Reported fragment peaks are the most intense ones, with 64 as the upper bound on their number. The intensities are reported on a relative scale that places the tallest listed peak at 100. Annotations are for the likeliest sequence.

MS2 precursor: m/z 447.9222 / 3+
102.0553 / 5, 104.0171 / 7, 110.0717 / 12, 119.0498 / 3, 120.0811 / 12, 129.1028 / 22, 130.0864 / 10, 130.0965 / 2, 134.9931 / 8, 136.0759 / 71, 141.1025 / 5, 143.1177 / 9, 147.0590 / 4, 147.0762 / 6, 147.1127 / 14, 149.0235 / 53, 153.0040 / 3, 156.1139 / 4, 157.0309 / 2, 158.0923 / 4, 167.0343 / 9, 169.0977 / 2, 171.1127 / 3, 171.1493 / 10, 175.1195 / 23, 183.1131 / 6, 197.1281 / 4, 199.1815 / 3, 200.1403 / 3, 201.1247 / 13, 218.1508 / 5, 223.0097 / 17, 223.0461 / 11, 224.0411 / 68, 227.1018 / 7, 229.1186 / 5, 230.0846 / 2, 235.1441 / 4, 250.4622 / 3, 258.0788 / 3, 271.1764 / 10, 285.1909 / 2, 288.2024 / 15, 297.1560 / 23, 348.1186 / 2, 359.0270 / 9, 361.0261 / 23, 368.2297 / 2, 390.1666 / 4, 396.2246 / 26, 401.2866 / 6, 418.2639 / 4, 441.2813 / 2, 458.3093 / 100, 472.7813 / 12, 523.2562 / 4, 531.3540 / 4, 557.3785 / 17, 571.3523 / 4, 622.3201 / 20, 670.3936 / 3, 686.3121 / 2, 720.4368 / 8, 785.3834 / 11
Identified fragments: 458.31 -> y4, 136.08 -> immonium Y, 396.22 -> b4, 297.16 -> internal-PAQ, 175.12 -> y1, 622.32 -> b6, 557.38 -> y5, 288.20 -> y2, 785.38 -> b7, 271.18 -> y2-17, 143.12 -> internal-GI-28, 720.44 -> y6, 227.10 -> internal-PE, 401.29 -> y3, 141.10 -> internal-PA-28, 102.06 -> immonium E, 197.13 -> b2, 158.09 -> y1-17, 390.17 -> internal-PEY, 171.11 -> internal-GI, 169.10 -> internal-PA, 368.23 -> a4, 441.28 -> y4-17, 686.31 -> internal-PAQPEY
Interpretation: VPAQPEYVGIIR [0.99]
Theoretical neutral mass: 1340.7452 Da; Matched intensity: 49%; Cleavages seen: 8 of 11; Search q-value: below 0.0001; Protein match: Serine-protein kinase RsbW (rsbW, P17904); Residues: 12-23; Organism: Bacillus subtilis; Measured neutral mass: 1340.745 Da; Residues whose order the peaks leave open: V1-P2, A3-Q4, P5-E6

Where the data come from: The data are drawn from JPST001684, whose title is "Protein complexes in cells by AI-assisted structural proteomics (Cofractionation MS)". The sample comes from Bacillus subtilis subsp. subtilis str. 168. Enzymatic digestion was performed using trypsin. Acquisition instrument: Q Exactive.